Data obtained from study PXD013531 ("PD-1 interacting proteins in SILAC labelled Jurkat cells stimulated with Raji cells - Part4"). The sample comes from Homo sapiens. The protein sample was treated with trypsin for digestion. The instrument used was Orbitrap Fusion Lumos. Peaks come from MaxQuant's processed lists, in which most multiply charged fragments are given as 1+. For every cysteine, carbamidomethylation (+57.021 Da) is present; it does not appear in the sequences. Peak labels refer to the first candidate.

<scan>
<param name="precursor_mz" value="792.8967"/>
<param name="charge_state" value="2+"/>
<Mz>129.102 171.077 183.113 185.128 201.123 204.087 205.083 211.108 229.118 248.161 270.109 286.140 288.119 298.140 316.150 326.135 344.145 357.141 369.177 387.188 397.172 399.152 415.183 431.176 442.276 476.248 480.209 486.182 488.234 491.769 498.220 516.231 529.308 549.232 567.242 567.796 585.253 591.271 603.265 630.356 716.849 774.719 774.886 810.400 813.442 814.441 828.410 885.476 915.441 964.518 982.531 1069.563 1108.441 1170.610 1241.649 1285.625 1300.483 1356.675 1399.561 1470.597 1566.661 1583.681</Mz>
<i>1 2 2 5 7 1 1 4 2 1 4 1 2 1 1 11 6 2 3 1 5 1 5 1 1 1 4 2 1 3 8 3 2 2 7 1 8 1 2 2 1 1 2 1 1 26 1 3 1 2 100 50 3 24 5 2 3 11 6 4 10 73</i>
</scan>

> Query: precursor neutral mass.
1583.779 Da, where the mass equals 2 times (m/z − 1.00728).

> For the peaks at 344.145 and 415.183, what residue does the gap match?
Observed difference: 71.038. Matching residue: alanine (A). Residue mass: 71.037.

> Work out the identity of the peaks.
a2 = 201.123, b2-18 = 211.108, b2 = 229.118, int DAT-18 = 270.109, int VDA = 286.140, int DAT = 288.119, a3 = 316.150, b3-18 = 326.135, b3 = 344.145, a4 = 387.188, b4-18 = 397.172, b4 = 415.183, y4 = 442.276, a5 = 488.234, y10^2 = 491.769, b5-18 = 498.220, b5 = 516.231, y5 = 529.308, b6-18 = 585.253, b6 = 603.265, y6 = 630.356, y8 = 814.441, y9 = 885.476, y10-18 = 964.518, y10 = 982.531, y11 = 1069.563, y12 = 1170.610, y13 = 1241.649, y14 = 1356.675

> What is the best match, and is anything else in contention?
{"EVDATSPAPSTSSTVK(+8)": "99%"}

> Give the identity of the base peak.
m/z 982.531 = y10; the last 10 residues (PAPSTSSTVK), charge 1+.

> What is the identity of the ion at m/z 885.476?
m/z 885.476 is due to y9, that is, the last 9 residues (APSTSSTVK), charge 1+.